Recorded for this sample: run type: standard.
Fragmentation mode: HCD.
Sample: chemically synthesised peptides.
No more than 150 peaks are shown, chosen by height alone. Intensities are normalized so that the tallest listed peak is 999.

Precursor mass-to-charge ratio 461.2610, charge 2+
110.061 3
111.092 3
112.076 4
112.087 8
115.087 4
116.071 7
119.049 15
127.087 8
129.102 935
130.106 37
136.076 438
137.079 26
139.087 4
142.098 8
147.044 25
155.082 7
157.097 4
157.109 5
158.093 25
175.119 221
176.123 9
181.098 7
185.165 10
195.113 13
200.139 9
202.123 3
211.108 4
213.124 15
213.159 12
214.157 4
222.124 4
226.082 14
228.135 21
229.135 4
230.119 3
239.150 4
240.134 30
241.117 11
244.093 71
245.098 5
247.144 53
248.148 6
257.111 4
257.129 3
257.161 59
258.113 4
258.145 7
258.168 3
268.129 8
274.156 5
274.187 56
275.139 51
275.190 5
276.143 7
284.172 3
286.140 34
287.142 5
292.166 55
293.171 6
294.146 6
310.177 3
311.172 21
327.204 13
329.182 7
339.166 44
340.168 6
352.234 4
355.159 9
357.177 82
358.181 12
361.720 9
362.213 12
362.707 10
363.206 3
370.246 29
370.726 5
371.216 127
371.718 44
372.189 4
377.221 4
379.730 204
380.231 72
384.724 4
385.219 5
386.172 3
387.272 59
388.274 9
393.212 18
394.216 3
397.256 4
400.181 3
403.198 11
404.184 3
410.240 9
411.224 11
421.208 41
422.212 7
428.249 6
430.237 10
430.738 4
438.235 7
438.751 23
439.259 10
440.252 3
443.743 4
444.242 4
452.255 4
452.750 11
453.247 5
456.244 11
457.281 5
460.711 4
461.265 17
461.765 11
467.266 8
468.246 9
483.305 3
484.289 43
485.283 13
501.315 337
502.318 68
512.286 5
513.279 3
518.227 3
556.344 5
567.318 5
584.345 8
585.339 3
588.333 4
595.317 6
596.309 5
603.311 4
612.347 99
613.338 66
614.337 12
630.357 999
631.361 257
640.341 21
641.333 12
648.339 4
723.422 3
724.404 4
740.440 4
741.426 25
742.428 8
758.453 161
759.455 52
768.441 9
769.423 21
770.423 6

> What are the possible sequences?
YKENLVR (high, 99%)

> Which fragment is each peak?
112.087: R-NH3 immonium, 136.076: Y immonium, 137.079: Y immonium iso1, 157.109: y1-H2O, 158.093: y1-NH3, 175.119: y1, 176.123: y1 iso1, 185.165: int. LV-CO, 200.139: int. NL-CO, 213.159: int. LV, 226.082: int. EN-H2O, 228.135: int. NL, 229.135: int. NL iso1, 240.134: int. KE-H2O, 244.093: int. EN, 245.098: int. EN iso1, 257.161: y2-NH3, 258.145: int. KE, 268.129: b4²⁺, 274.156: b2-H2O, 274.187: y2, 275.139: b2-NH3, 275.190: y2 iso1, 276.143: b2-NH3 iso1, 292.166: b2, 293.171: b2 iso1, 327.204: int. NLV, 339.166: int. ENL-H2O, 340.168: int. ENL-H2O iso1, 357.177: int. ENL, 358.181: int. ENL iso1, 370.246: y3-NH3, 370.726: y6-H2O²⁺, 371.216: y6-NH3²⁺, 371.718: y6-NH3²⁺ iso1, 372.189: int. KEN, 379.730: y6²⁺, 380.231: y6²⁺ iso1, 387.272: y3, 388.274: y3 iso1, 393.212: a3, 394.216: a3 iso1, 403.198: b3-H2O, 404.184: b3-NH3, 421.208: b3, 422.212: b3 iso1, 452.255: prec-H2O²⁺, 452.750: prec-NH3²⁺, 456.244: int. ENLV, 461.265: prec²⁺, 461.765: prec²⁺ iso1, 483.305: y4-H2O, 484.289: y4-NH3, 501.315: y4, 502.318: y4 iso1, 518.227: b4-NH3, 612.347: y5-H2O, 630.357: y5, 631.361: y5 iso1, 648.339: b5, 740.440: y6-H2O, 741.426: y6-NH3, 742.428: y6-NH3 iso1, 758.453: y6, 759.455: y6 iso1

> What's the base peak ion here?
m/z 630.357 is y5: the last 5 residues (ENLVR), charge 1+.

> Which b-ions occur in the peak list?
b2, b3, b4 and b5.

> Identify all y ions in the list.
y1, y2, y3, y4, y5 and y6.